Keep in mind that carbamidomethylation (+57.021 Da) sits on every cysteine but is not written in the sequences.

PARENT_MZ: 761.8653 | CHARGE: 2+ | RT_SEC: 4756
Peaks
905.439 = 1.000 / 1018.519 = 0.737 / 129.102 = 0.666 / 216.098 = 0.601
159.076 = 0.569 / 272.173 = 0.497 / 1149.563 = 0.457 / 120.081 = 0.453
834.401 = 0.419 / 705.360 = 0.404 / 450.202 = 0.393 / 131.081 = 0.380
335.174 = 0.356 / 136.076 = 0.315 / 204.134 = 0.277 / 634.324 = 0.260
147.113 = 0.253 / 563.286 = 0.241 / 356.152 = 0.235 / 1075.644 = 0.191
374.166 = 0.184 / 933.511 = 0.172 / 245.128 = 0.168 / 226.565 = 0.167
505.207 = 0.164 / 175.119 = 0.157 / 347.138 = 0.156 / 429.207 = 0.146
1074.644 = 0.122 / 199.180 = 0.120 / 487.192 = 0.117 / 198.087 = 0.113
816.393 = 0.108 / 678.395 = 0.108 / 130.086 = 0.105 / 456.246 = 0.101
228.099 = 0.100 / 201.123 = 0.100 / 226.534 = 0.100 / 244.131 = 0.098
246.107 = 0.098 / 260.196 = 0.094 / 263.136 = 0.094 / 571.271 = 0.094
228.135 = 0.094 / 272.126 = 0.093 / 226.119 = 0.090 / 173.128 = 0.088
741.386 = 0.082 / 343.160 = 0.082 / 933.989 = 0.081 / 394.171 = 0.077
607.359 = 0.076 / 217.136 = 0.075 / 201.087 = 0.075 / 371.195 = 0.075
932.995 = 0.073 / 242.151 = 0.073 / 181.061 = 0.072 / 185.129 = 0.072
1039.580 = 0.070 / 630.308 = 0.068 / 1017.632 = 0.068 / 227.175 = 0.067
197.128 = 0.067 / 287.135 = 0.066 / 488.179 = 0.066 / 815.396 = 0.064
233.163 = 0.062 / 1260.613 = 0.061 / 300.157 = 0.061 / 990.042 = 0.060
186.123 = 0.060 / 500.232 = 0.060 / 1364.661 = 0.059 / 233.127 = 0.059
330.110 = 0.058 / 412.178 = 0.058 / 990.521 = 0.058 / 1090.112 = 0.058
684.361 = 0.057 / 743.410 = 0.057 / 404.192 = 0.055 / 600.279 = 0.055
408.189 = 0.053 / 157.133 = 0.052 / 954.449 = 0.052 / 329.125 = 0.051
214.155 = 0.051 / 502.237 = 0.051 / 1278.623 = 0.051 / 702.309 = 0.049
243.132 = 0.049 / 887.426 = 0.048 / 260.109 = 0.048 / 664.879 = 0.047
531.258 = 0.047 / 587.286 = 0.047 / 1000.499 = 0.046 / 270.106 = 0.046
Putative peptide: SASQMLAEAALDMGK
Confidence: 0.99
PTMs: none | Calculated monoisotopic mass: 1521.7167 Da | Precursor error: -0.4 ppm | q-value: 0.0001 | Protein match: 2-oxoacid:acceptor oxidoreductase, gamma subunit, pyruvate/2-ketoisovalerate family (Ferpe_1203, H9UCP8) | Protein's organism: Fervidobacterium pennivorans | Order taken from the database: S1-A2
Assignments: 147.113 y1 | 204.134 y2 | 335.174 y3 | 450.202 y4 | 563.286 y5 | 634.324 y6 | 705.360 y7 | 834.401 y8 | 905.439 y9 | 1018.519 y10 | 1149.563 y11 | 1364.661 y13 | 159.076 b2 | 246.107 b3 | 374.166 b4 | 505.207 b5 | 129.102 y1-18 | 130.086 y1-17 | 186.123 y2-18 | 816.393 y8-18 | 887.426 y9-18 | 630.308 y12-18^2+ | 228.099 b3-18 | 356.152 b4-18 | 487.192 b5-18 | 488.179 b5-17 | 600.279 b6-18 | 131.081 a2 | 157.133 internal LA-28 | 185.129 internal LA | 198.087 internal SQ-18 | 201.087 internal AE | 216.098 internal SQ | 260.109 internal QM | 272.126 internal AEA | 287.135 internal ASQ | 300.157 internal ALD | 329.125 internal SQM-18 | 343.160 internal AEAA | 347.138 internal SQM | 371.195 internal AALD

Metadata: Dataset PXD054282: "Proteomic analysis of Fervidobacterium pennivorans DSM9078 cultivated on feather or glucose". The biological source of the sample is Fervidobacterium pennivorans DSM 9078. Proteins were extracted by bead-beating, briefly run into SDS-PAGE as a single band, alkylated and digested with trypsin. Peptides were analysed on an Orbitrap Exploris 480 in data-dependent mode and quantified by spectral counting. Sample conditions: strain: DSM 9078; genome: CP003260. The digesting enzyme was trypsin. The instrument was Orbitrap Exploris 480.